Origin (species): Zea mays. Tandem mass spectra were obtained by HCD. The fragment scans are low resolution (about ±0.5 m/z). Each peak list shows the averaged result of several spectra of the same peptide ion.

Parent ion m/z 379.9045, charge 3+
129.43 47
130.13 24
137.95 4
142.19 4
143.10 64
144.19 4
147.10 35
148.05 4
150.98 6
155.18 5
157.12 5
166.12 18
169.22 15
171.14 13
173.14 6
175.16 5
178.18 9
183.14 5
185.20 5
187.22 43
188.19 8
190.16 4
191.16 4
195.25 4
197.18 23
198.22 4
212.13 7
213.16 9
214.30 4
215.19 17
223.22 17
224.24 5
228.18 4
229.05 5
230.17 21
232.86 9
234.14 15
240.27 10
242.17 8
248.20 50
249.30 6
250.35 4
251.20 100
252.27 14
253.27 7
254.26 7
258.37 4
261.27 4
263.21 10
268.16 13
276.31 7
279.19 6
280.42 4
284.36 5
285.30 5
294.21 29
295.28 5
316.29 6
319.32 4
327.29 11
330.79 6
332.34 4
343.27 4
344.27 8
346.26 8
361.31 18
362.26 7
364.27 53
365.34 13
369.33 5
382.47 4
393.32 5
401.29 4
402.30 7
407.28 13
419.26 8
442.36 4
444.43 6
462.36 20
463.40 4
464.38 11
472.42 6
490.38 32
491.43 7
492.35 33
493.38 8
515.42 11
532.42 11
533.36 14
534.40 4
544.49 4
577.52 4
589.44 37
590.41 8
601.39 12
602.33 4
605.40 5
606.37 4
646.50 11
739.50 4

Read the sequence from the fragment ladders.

The precursor ion at m/z 379.9045 carries charge 3+, so its neutral mass is 1136.692 Da.

Beginning at water plus a proton (19.018), read the y ions from the C-terminus:
y1 147.10: +128.08 = K/Q
y2 248.20: +101.10 = T
y3 361.31: +113.11 = L/I
y4 462.36: +101.05 = T
y5 533.36: +71.00 = A
y6 646.50: +113.14 = L/I
Subtract the last y ion from the whole peptide (MH+): 491.20 = a gap, left open

b series, read from the N-terminus, starting from a proton (1.007):
b2 251.20: +250.19 = a gap that fits C + F, or C + M(+15.99), or H + L/I, or S + Y (order open)
b3 364.27: +113.07 = L/I
b4 492.35: +128.08 = K/Q
b5 605.40: +113.05 = L/I

Result: (250.19 Da)L(K/Q)LATLT(K/Q), incomplete where a mass is shown. L stands for leucine or isoleucine, which have the same mass.

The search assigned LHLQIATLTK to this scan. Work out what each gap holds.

250.19 = LH (calculated 250.143)
The whole peptide comes to 1136.692 Da, against 1136.692 measured.

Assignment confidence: 99%
Fragment annotation: y1-NH3 130.13; y1 147.10; a2 223.22; y2-H2O 230.17; y2 248.20; b2 251.20; b5-H2O++ 294.21; y3-H2O 343.27; b3-H2O 346.26; y3 361.31; b3 364.27; b3 isotope 365.34; y4 462.36; y4 isotope 463.40; a4 464.38; b4 492.35; b4 isotope 493.38; y5 533.36; y5 isotope 534.40; b5 605.40; y6 646.50